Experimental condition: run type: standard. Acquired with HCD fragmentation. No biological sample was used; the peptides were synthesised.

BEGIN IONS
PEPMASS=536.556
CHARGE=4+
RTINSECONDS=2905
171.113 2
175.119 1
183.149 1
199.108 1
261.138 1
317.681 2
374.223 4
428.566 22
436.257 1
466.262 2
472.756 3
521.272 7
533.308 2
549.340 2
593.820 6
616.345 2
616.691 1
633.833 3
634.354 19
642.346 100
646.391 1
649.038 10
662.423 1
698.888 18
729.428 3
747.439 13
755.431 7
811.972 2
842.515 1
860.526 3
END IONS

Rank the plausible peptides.
TPPPQILLPLEERVTHFR
Reliability: near certain

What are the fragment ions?
175.119 [y1] | 472.756 [y7²⁺] | 593.820 [y9²⁺] | 642.346 [y10²⁺] | 428.566 [y10³⁺] | 698.888 [y11²⁺] | 466.262 [y11³⁺] | 755.431 [y12²⁺] | 811.972 [y13²⁺] | 616.691 [y15³⁺] | 649.038 [y16³⁺] | 199.108 [b2] | 521.272 [b5] | 634.354 [b6] | 747.439 [b7] | 860.526 [b8] | 633.833 [y10-NH3²⁺] | 616.345 [b6-H2O] | 729.428 [b7-H2O] | 842.515 [b8-H2O] | 171.113 [a2] | 436.257 [internal PPQI] | 533.308 [internal PPPQI] | 549.340 [internal PPQIL] | 646.391 [internal PPPQIL] | 662.423 [internal PPQILL]